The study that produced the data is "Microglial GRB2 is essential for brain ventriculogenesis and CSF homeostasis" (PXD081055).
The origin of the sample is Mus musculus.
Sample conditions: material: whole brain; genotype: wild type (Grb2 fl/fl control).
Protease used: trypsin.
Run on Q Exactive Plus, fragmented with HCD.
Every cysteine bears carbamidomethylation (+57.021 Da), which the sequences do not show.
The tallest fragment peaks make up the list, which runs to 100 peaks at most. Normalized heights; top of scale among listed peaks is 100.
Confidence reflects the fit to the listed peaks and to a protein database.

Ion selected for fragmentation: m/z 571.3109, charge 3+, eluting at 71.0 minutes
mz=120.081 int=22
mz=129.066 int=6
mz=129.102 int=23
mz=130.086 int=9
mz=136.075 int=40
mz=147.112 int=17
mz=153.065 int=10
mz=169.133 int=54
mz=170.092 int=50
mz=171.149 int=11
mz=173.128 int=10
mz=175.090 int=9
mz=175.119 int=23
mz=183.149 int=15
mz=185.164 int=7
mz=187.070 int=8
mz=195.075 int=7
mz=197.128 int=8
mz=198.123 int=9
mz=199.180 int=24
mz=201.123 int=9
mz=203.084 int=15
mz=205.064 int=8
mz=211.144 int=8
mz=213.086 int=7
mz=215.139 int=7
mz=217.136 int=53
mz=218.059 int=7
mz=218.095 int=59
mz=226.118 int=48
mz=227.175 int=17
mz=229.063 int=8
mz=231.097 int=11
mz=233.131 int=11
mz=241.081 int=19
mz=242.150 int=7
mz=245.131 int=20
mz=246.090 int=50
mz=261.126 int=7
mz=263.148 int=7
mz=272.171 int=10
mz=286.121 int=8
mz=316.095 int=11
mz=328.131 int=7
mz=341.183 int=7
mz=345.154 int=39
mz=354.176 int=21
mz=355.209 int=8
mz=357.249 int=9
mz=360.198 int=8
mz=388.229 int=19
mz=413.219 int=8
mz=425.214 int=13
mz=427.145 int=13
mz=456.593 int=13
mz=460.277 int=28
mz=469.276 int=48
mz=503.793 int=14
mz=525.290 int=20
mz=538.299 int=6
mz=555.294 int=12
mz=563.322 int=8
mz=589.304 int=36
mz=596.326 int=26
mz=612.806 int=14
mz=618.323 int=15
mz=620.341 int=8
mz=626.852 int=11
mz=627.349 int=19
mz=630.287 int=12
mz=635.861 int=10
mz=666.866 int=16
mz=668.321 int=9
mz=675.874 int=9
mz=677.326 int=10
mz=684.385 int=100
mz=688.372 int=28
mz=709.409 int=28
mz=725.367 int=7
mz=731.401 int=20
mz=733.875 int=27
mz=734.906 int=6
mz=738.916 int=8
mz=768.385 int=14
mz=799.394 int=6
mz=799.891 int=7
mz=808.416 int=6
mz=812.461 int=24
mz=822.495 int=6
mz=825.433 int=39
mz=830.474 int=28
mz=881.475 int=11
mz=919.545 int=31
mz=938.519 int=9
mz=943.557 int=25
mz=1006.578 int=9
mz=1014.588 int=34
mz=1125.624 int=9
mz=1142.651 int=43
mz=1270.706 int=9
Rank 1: NMVPQQALVIREGEK
How sure: firm
Molecular formula: C73H126N22O23S
Explained intensity: 35%
Interpreted peaks:
129.102  y1-H2O
130.086  y1-NH3
147.112  y1
218.095  a2
229.063  b2-NH3
246.090  b2
328.131  b3-NH3
345.154  b3
354.176  internal PQQ
425.214  internal PQQA
456.593  y12^3
538.299  internal PQQAL
563.322  y10-NH3^2
618.323  y5
626.852  y11-H2O^2
627.349  y11-NH3^2
635.861  y11^2
675.874  y12-NH3^2
684.385  y12^2
731.401  y6
812.461  y7-H2O
830.474  y7
943.557  y8
1014.588  y9
1125.624  y10-NH3
1142.651  y10
1270.706  y11